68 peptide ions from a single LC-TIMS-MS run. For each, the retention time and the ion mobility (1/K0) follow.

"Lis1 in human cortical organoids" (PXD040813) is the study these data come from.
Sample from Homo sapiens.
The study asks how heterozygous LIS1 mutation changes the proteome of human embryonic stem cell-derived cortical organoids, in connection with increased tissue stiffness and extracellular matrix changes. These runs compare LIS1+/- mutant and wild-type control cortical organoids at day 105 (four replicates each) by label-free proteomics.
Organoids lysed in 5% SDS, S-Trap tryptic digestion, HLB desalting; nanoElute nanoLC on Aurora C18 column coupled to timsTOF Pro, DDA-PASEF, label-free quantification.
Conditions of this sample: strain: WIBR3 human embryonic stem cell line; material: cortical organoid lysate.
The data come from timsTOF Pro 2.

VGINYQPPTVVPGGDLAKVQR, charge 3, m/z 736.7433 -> 1/K0 0.863, RT 54.2 min
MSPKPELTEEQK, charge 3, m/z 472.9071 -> 1/K0 0.787, RT 14.7 min
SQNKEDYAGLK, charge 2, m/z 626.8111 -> 1/K0 0.901, RT 8.6 min
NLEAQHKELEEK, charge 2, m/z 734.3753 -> 1/K0 0.948, RT 7.9 min
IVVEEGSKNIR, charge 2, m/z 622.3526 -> 1/K0 0.918, RT 14.8 min
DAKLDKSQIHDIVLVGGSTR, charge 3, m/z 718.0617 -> 1/K0 0.875, RT 43.6 min
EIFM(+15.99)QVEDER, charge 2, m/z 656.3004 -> 1/K0 0.896, RT 35.4 min
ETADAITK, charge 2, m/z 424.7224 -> 1/K0 0.750, RT 7.1 min
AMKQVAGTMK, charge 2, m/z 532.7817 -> 1/K0 0.843, RT 6.9 min
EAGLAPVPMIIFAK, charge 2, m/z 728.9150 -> 1/K0 0.964, RT 77.6 min
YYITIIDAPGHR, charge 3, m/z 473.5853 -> 1/K0 0.776, RT 47.0 min
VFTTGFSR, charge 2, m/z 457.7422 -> 1/K0 0.774, RT 27.9 min
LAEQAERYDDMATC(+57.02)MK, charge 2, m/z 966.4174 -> 1/K0 1.081, RT 35.5 min
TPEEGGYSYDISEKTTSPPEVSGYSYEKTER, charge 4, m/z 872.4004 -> 1/K0 0.970, RT 44.7 min
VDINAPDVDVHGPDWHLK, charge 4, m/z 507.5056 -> 1/K0 0.773, RT 53.7 min
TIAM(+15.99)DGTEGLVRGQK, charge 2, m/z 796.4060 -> 1/K0 1.040, RT 22.3 min
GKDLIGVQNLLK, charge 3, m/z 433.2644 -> 1/K0 0.734, RT 50.9 min
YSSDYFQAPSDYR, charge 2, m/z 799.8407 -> 1/K0 0.980, RT 43.0 min
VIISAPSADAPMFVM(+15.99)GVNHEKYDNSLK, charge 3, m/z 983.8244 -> 1/K0 1.091, RT 57.3 min
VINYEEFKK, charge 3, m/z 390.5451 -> 1/K0 0.691, RT 23.4 min
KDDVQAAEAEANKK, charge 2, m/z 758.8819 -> 1/K0 0.978, RT 8.6 min
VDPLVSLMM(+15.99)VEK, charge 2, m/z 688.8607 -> 1/K0 0.937, RT 67.9 min
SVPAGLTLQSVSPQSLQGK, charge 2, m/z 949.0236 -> 1/K0 1.121, RT 56.7 min
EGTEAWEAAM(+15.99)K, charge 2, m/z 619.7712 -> 1/K0 0.850, RT 20.9 min
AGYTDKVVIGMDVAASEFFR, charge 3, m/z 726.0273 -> 1/K0 0.848, RT 85.7 min
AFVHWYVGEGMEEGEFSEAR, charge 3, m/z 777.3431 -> 1/K0 0.874, RT 66.5 min
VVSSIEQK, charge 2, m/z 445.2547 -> 1/K0 0.762, RT 8.2 min
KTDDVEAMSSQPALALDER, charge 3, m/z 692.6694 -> 1/K0 0.833, RT 45.1 min
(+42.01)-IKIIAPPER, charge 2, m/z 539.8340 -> 1/K0 0.825, RT 40.5 min
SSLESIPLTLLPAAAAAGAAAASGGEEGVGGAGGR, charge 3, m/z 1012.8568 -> 1/K0 1.048, RT 91.3 min
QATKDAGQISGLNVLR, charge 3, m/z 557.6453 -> 1/K0 0.820, RT 39.0 min
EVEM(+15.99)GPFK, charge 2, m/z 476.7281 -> 1/K0 0.754, RT 18.1 min
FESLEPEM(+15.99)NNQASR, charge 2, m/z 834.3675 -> 1/K0 1.022, RT 26.2 min
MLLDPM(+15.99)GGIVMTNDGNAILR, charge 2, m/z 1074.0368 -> 1/K0 1.169, RT 70.9 min
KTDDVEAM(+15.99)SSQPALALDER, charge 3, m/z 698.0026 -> 1/K0 0.836, RT 34.8 min
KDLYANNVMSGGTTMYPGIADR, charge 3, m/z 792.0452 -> 1/K0 0.893, RT 52.4 min
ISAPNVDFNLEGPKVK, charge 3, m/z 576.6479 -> 1/K0 0.815, RT 51.8 min
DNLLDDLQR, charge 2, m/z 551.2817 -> 1/K0 0.845, RT 53.0 min
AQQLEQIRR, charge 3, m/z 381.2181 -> 1/K0 0.668, RT 9.7 min
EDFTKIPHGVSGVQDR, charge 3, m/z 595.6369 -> 1/K0 0.786, RT 34.1 min
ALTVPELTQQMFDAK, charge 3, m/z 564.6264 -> 1/K0 0.804, RT 69.5 min
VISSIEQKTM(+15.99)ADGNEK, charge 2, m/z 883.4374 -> 1/K0 1.070, RT 15.8 min
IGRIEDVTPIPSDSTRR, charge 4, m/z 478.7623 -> 1/K0 0.769, RT 35.9 min
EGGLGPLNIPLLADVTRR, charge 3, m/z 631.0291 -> 1/K0 0.849, RT 81.7 min
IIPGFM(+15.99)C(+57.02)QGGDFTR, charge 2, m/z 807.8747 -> 1/K0 1.001, RT 49.1 min
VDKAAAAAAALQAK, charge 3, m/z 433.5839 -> 1/K0 0.752, RT 21.5 min
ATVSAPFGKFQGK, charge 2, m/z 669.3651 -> 1/K0 0.957, RT 31.4 min
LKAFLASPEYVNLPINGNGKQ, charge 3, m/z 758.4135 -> 1/K0 0.911, RT 62.4 min
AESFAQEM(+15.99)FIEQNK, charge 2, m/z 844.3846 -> 1/K0 1.014, RT 41.4 min
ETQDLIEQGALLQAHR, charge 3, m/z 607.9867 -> 1/K0 0.876, RT 47.4 min
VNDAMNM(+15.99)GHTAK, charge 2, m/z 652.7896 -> 1/K0 0.919, RT 3.9 min
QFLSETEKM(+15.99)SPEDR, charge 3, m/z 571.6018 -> 1/K0 0.823, RT 21.1 min
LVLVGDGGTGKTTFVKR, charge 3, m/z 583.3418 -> 1/K0 0.871, RT 34.2 min
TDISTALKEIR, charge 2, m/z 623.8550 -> 1/K0 0.925, RT 44.0 min
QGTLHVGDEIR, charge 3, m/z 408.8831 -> 1/K0 0.720, RT 21.2 min
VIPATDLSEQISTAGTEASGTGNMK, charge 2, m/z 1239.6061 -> 1/K0 1.214, RT 55.2 min
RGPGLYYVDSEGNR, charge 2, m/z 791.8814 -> 1/K0 0.988, RT 29.0 min
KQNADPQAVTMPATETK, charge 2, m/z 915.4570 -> 1/K0 1.071, RT 21.3 min
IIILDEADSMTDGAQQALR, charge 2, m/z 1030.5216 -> 1/K0 1.110, RT 68.1 min
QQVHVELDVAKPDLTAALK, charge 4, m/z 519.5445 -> 1/K0 0.863, RT 55.3 min
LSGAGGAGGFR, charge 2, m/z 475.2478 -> 1/K0 0.776, RT 14.5 min
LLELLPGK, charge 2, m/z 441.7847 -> 1/K0 0.756, RT 51.0 min
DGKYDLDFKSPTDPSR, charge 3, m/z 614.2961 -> 1/K0 0.830, RT 36.5 min
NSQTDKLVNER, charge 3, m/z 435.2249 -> 1/K0 0.701, RT 9.9 min
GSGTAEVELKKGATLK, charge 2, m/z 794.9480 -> 1/K0 1.055, RT 17.3 min
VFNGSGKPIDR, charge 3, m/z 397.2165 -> 1/K0 0.722, RT 11.4 min
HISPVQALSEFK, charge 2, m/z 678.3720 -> 1/K0 0.941, RT 52.1 min
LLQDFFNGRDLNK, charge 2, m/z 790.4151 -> 1/K0 1.033, RT 53.6 min